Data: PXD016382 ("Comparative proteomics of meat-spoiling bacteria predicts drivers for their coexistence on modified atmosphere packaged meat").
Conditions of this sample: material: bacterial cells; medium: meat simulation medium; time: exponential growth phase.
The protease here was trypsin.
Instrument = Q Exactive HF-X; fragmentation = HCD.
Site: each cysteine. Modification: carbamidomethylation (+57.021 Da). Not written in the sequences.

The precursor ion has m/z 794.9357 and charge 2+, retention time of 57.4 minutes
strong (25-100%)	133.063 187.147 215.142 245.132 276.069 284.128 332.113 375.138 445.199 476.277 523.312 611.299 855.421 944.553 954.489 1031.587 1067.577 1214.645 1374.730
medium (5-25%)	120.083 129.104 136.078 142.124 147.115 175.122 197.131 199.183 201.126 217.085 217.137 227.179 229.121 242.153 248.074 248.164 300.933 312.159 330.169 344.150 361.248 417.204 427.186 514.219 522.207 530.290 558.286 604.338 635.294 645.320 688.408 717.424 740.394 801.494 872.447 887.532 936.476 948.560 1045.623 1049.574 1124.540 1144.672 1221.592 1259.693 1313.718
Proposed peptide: ITDDLSGGLLQDITK
Probability: 0.99
Formula: C68H117N17O26
Bonds covered: 12 of 14
Taxon: Carnobacterium maltaromaticum
Measured neutral mass: 1587.857 Da
Identified fragments: y10 1031.587; y9 944.553; b4 445.199; internal TDD 332.113; b2 215.142; a2 187.147; y4 476.277; y13 1374.730; y6 717.424; y2 248.164; y5 604.338; y8 887.532; y1 147.115; y11 1144.672; y3 361.248; a5 530.290; a4 417.204; y12 1259.693; internal DDL 344.150; y1-H2O 129.104; b5 558.286; b2-H2O 197.131; b3 330.169; b9 872.447; b3-H2O 312.159; b4-H2O 427.186; b6 645.320
Looks chimeric with: DCVFLVDTYDTLK [z=2] - b2 276.069; b3 375.138; b4 522.207; b5 635.294; y6 740.394; y7 855.421; y8 954.489; y9 1067.577; y10 1214.645; y11 1313.718